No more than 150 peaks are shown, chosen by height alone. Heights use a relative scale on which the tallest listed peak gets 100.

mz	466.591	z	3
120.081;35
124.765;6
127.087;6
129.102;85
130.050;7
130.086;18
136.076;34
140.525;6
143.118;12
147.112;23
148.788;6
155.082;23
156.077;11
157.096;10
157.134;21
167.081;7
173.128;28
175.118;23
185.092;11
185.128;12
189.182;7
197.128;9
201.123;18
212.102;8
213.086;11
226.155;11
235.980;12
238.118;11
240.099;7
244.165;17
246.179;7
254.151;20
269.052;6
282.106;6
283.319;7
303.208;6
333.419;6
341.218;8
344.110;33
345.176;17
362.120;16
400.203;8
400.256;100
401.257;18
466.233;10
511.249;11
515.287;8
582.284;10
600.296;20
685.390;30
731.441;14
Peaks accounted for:
y1-H2O: 129.102
y1-NH3: 130.086
y1: 147.112
y2: 246.179
int. PGV: 254.151
y3: 303.208
b3: 345.176
y4: 400.256
y4 13C: 401.257
b5-H2O: 511.249
y5: 515.287
b6-H2O: 582.284
b6: 600.296
y7: 685.390
Proposed sequence: KTDPSALGIDPGVK
Match confidence: near certain, 99%
PTMs: none
Elemental formula: C61H104N16O21
Theoretical neutral mass: 1396.7562 Da
Bond coverage: 8 of 13

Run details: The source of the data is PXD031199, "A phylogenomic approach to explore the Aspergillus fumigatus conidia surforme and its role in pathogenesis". The sample: material: conidial surface peptides (trypsin shaving); medium: potato dextrose agar. Protein cleavage by trypsin. Tandem mass spectra were obtained on Q Exactive HF.